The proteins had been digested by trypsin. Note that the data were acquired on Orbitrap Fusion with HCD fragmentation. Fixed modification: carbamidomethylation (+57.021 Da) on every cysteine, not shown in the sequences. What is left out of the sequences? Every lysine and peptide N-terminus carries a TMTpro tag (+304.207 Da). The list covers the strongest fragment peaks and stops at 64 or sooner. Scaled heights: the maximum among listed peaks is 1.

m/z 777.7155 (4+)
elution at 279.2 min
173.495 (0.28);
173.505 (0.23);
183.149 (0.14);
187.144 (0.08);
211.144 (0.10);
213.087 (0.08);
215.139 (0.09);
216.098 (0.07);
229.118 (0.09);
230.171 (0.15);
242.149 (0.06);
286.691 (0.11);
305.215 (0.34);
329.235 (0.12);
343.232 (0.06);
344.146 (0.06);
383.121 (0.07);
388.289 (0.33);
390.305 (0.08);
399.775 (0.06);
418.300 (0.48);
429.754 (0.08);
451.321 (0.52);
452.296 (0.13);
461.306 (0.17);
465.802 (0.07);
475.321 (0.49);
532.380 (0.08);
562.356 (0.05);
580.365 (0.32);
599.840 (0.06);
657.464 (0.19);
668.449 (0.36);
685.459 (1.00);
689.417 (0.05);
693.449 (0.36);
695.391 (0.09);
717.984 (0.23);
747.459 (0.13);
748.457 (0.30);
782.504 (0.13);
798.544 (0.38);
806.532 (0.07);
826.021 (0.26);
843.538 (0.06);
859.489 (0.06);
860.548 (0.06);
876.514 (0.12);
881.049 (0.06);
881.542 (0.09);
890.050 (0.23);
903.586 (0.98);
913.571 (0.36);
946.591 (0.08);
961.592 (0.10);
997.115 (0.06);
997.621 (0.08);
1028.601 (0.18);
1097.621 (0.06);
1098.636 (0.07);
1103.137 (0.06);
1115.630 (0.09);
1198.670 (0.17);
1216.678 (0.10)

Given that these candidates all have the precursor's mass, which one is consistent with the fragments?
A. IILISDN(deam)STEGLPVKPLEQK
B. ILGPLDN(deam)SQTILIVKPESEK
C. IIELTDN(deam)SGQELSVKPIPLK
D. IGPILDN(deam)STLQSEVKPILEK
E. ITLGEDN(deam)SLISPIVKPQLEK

Result: D, IGPILDN(deam)STLQSEVKPILEK. The counts of b and y ions that match are 2 for A, 10 for B, 2 for C, 22 for D and 4 for E.

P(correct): 0.99
Explained peaks: b4+ 685.46, y5+ 903.59, y1+ 451.32, b2+ 475.32, b1+ 418.30, b5+ 798.54, b6+ 913.57, y3+ 693.45, y6++ 668.45, tag ion 305.22, y2+ 580.37, int. SEVK 748.46, y9++ 826.02, y10++ 890.05, y7++ 717.98, a4+ 657.46, b7+ 1028.60, b9-H2O+ 1198.67, int. PI-CO 183.15, y5++ 452.30, y8++ 782.50, int. PI 211.14, b9+ 1216.68, int. LD 229.12, int. TL 215.14, y10-NH3++ 881.54, b8+ 1115.63, int. VK 532.38, a1+ 390.31, y12++ iso1 997.62, int. TL-CO 187.14, y11++ 946.59, y4+ 806.53, int. QS 216.10, int. LDN(deam) 344.15, int. LQ 242.15, b8-H2O+ 1097.62, b15++ 1103.14, y12++ 997.12, y10-H2O++ 881.05, y2-H2O+ 562.36